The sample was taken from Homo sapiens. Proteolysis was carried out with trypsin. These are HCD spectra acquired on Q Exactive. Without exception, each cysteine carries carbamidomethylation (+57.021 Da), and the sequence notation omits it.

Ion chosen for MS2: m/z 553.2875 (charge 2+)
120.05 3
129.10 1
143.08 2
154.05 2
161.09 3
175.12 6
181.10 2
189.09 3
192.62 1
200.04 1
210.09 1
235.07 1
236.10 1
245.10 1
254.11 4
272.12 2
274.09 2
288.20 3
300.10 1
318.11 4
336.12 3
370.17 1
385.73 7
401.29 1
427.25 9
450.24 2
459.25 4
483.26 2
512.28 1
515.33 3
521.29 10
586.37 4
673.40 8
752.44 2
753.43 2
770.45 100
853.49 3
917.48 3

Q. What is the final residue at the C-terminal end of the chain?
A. Arginine, i.e. R.

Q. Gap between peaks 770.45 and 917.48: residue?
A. Here the gap is 147.03, a match for methionine (M) with oxidation with its residue mass of 147.04.

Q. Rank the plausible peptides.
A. TSM[Oxidation]PSANIIR
Est. probability: 99%

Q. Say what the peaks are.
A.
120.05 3 none
129.10 1 none
143.08 2 none
154.05 2 none
161.09 3 a2
175.12 6 y1
181.10 2 none
189.09 3 b2
192.62 1 none
200.04 1 none
210.09 1 none
235.07 1 int(SM[Oxidation])
236.10 1 none
245.10 1 int(M[Oxidation]P)
254.11 4 none
272.12 2 b3-CH4SO
274.09 2 none
288.20 3 y2
300.10 1 none
318.11 4 b3-H2O
336.12 3 b3
370.17 1 int(PSAN)
385.73 7 y7²⁺
401.29 1 y3
427.25 9 y8-CH4SO²⁺
450.24 2 y8-H2O²⁺
459.25 4 y8²⁺
483.26 2 int(PSANI)
512.28 1 none
515.33 3 y4
521.29 10 prec-CH4SO²⁺
586.37 4 y5
673.40 8 y6
752.44 2 y7-H2O
753.43 2 y7-NH3
770.45 100 y7
853.49 3 y8-CH4SO
917.48 3 y8

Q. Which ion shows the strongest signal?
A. m/z 770.45, ion y7, the last 7 residues (PSANIIR), charge 1+.

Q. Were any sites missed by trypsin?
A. No, none.

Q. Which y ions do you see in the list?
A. y1, y2, y3, y4, y5, y6, y7 and y8.